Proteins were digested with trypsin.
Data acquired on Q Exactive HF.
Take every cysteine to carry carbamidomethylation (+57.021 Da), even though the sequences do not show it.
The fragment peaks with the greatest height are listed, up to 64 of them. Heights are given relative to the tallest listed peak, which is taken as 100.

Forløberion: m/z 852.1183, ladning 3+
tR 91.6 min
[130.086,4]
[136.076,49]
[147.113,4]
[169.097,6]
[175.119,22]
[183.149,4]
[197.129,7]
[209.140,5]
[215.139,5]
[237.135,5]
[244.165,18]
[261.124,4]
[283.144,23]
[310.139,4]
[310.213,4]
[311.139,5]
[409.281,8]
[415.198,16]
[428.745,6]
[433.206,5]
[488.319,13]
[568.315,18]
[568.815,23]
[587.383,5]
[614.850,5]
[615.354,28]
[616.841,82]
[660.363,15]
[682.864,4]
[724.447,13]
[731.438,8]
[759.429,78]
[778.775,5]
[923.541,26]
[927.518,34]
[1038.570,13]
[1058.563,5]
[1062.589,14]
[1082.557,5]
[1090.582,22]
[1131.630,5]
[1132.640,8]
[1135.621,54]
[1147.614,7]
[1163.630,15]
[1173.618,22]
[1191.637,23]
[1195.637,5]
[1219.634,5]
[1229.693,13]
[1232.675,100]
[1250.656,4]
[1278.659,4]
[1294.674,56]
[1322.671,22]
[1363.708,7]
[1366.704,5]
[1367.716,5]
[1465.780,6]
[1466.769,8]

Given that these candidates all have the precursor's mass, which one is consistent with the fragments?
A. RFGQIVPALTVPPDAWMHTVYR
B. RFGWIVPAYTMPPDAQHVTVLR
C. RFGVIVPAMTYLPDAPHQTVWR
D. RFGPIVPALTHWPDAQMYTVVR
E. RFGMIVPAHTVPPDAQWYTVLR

Pick B, RFGWIVPAYTMPPDAQHVTVLR.

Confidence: 99%
Labelled peaks: y11+ = 1232.675, y11++ = 616.841, b6+ = 759.429, a11+ = 1294.674, y10+ = 1135.621, Y immonium = 136.076, b8+ = 927.518, y8+ = 923.541, b10+ = 1191.637, y10++ iso1 = 568.815, b10-H2O+ = 1173.618, b9+ = 1090.582, b11+ = 1322.671, y1+ = 175.119, y10++ = 568.315, a10+ = 1163.630, b5+ = 660.363, a9+ = 1062.589, y4+ = 488.319, y6+ = 724.447, y9+ = 1038.570, a6+ = 731.438, int VP = 197.129, y12+ = 1363.708, int PA = 169.097, b7++ = 428.745, int HV = 237.135, int HV-CO = 209.140, int PAYT = 433.206, y5+ = 587.383, int PPD = 310.139, int IVP = 310.213